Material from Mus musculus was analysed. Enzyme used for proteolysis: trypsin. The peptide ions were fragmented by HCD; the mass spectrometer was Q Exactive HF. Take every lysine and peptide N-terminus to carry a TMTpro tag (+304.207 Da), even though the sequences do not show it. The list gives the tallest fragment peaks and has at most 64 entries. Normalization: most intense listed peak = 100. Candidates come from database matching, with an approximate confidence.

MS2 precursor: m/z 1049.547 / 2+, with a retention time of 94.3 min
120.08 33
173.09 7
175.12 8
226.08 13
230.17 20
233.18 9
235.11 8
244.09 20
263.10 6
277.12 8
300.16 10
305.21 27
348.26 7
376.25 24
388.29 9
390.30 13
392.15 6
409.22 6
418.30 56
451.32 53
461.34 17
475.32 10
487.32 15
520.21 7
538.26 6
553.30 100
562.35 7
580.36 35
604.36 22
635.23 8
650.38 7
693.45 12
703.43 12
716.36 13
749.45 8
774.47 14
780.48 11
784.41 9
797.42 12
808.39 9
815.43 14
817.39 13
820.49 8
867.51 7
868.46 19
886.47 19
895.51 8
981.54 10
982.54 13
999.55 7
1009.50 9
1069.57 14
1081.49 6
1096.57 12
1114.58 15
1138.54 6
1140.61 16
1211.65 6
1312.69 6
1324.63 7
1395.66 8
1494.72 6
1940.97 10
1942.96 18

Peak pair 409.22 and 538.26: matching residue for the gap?
That is a gap of 129.04, so it matches glutamate (E) (residue mass 129.04).

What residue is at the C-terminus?
Residue: arginine (R).

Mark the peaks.
y1 +R 175.12 | y3 +FS 409.22 | y4 +E 538.26 | y8 1009.50 | y9 +E 1138.54 | y10 +W 1324.63 | y11 +A 1395.66 | y12 +V 1494.72 | b1 +A 376.25 | b2 +V 475.32 | b3 +E 604.36 | b4 +V 703.43 | b5 +A 774.47 | a1 348.26 | imm(F) 120.08 | intact tag 305.21

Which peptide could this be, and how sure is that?
AVEVAWETLQEEFSR
How sure: confident, 99%